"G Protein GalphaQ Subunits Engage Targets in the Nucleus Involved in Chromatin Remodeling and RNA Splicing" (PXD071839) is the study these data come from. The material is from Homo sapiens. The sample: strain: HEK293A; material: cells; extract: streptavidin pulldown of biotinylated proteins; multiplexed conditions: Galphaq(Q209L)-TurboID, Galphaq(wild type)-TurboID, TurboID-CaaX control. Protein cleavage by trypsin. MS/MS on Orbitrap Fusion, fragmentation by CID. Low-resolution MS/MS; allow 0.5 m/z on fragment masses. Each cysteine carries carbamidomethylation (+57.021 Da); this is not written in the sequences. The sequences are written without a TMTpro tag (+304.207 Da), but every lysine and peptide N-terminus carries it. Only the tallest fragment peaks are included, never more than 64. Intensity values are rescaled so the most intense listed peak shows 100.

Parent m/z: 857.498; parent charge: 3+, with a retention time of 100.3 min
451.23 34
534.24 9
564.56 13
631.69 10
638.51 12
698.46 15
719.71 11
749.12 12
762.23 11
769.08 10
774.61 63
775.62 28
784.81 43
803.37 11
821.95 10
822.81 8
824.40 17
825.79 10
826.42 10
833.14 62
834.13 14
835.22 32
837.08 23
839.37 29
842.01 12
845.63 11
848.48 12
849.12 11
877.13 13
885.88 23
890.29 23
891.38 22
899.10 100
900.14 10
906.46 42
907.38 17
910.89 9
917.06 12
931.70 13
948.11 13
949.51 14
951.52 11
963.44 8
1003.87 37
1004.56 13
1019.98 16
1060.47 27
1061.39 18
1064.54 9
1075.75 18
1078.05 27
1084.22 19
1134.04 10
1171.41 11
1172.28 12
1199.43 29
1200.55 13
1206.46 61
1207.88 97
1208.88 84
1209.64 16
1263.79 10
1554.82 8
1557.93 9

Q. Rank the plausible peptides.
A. VEEEDGKTATQPLLK, probability 99%

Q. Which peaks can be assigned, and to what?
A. 451.23 -> y(1)+ | 564.56 -> y(2)+ | 698.46 -> b(7)++ | 749.12 -> b(8)++ | 774.61 -> y(4)+ | 775.62 -> y(4)+ M+1 | 784.81 -> b(9)++ | 833.14 -> y(10)++ | 835.22 -> b(10)++ | 899.10 -> b(11)++ | 906.46 -> b(5)+ | 907.38 -> b(5)+ M+1 | 963.44 -> b(6)+ | 1003.87 -> y(6)+ | 1019.98 -> y(13)++ | 1084.22 -> y(14)++

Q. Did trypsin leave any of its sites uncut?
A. The sequence shows 1: after K7.

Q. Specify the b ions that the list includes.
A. b5, b6, b7, b8, b9, b10 and b11.